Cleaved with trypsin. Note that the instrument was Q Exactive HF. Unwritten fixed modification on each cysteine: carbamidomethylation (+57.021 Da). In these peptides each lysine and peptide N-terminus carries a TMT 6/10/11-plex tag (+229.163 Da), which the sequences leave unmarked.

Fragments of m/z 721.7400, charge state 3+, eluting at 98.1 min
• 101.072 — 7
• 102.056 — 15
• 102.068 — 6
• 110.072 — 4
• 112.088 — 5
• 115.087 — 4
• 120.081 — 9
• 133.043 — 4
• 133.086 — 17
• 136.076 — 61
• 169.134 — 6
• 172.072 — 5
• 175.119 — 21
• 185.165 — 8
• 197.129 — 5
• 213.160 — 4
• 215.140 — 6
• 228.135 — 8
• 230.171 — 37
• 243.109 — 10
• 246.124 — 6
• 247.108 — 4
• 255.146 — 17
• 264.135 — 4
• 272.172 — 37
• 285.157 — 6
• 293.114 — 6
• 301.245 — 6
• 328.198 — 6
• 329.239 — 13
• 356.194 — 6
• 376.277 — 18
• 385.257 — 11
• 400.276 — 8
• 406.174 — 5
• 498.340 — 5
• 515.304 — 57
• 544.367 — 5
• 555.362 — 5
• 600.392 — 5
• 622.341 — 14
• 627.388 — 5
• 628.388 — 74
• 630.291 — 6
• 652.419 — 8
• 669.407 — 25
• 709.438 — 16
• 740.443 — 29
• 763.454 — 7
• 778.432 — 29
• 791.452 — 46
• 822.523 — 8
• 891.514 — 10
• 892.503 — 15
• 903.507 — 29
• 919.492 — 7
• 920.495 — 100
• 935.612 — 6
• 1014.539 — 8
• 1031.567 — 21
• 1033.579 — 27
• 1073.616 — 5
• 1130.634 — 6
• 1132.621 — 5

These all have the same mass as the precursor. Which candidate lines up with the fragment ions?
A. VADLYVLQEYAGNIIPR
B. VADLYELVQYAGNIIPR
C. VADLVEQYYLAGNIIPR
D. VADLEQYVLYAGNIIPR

Answer: B

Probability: 0.99
Annotation:
* 920.495 = b6
* 628.388 = b4
* 136.076 = Imm-Y
* 515.304 = b3
* 791.452 = b5
* 230.171 = tag ion
* 272.172 = y2
* 740.443 = y7
* 903.507 = y8
* 1033.579 = b7
* 669.407 = y6
* 1031.567 = y9
* 175.119 = y1
* 255.146 = y2-NH3
* 102.056 = Imm-E
* 892.503 = a6
* 329.239 = b1
* 385.257 = y3
* 243.109 = internal AGN
* 1014.539 = y9-NH3
* 228.135 = internal VQ
* 185.165 = internal LV-CO
* 400.276 = b2
* 763.454 = a5
* 101.072 = Imm-Q
* 285.157 = internal GNI
* 356.194 = internal AGNI
* 301.245 = a1
* 293.114 = internal YE
* 1130.634 = y10
* 406.174 = internal YAGN
* 600.392 = a4
* 172.072 = internal GN
* 112.088 = Imm-R-NH3
* 498.340 = y4
* 213.160 = internal LV